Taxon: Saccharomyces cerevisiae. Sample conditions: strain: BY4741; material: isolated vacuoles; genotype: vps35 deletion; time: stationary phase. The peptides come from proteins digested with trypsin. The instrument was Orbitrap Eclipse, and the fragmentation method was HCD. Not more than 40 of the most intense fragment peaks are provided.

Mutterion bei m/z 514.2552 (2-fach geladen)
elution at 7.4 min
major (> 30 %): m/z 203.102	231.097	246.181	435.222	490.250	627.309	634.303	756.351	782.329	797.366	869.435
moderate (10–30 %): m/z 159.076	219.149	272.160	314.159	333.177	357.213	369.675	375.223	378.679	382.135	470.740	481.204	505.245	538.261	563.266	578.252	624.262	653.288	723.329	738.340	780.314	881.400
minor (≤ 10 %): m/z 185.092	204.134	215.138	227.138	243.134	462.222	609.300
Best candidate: SALEHN(deam)EVK - 99%
Mods: deamidation on N6; Formula: C43H70N12O17; Calculated mass: 1026.4982 Da; Share of listed intensity explained: 65%; Bonds covered: 8 of 8; Protein match: SRP-independent targeting protein 3 (PHO88, P38264); Protein positions: 129-137; Order not shown by the fragments: none
Marked peaks:
y2 246.181
y3 375.223
y4 490.250
y5 627.309
y5++ 314.159
y6 756.351
y6++ 378.679
y7 869.435
y7++ 435.222
y8++ 470.740
b2 159.076
b3 272.160
b5 538.261
b6 653.288
b7 782.329
b8 881.400
y3-H2O 357.213
y5-H2O 609.300
y6-H2O 738.340
y6-H2O++ 369.675
y8-NH3++ 462.222
p-H2O++ 505.245
int LE-CO 215.138
int LE 243.134
int EHN(deam) 382.135
int HN(deam)EV 481.204